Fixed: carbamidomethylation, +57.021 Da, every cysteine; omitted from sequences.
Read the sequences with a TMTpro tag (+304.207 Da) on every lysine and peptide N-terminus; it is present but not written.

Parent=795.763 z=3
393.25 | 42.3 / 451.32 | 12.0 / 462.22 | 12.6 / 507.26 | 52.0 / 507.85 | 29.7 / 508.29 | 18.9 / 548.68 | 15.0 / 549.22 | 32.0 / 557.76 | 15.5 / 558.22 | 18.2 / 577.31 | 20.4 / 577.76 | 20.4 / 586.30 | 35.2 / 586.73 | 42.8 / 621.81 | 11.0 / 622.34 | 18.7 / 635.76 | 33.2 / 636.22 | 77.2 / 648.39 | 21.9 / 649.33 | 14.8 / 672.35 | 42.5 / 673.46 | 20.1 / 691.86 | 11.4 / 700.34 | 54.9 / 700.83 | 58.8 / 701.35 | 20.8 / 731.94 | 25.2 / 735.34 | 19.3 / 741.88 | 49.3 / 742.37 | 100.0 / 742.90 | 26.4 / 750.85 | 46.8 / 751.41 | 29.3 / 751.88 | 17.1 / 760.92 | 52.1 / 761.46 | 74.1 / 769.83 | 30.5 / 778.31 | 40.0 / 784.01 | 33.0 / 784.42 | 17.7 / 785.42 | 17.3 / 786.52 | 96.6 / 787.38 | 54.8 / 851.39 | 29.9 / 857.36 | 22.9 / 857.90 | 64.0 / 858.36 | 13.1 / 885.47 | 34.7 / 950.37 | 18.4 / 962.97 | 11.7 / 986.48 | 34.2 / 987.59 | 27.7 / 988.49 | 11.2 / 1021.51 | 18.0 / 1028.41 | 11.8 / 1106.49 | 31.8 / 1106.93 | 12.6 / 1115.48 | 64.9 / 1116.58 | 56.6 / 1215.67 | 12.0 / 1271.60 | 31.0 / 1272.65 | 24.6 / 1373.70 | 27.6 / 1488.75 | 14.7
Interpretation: TLEHLDTGVETVNPIMGVR
How sure: secure, 99%
Modifications: only the fixed ones; Calculated monoisotopic mass: 2384.2694 Da; Intensity explained: 47%; Cleavages seen: 13 of 18; From protein: Argininosuccinate synthase (argG, A0A291QN92); Residues: 206-224; Measured neutral mass: 2384.267 Da
Fragment matches:
| m/z | ion |
|---|---|
| 393.25 | b4^2 |
| 462.22 | y4 |
| 507.26 | b6^2 |
| 557.76 | b7^2 |
| 586.30 | b8^2 |
| 635.76 | b9^2 |
| 648.39 | b3 |
| 672.35 | y6 |
| 673.46 | y6 isotope |
| 700.83 | b10^2 |
| 735.34 | y14-18^2 |
| 741.88 | b11-18^2 |
| 750.85 | b11^2 |
| 786.52 | y7 |
| 787.38 | y7 isotope |
| 857.90 | b13^2 |
| 885.47 | y8 |
| 962.97 | b15^2 |
| 986.48 | y9 |
| 1028.41 | b16^2 |
| 1106.49 | b18^2 |
| 1115.48 | y10 |
| 1116.58 | y10 isotope |
| 1271.60 | y12 |
| 1272.65 | y12 isotope |

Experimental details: The biological source of the sample is Streptomyces formicae. Sample details: material: whole-cell biomass; medium: SFM agar; time: 5 days growth. Proteins were proteolysed with trypsin. Instrument: Orbitrap Eclipse (fragmentation by CID). MS2 resolution: low (0.5 m/z tolerance).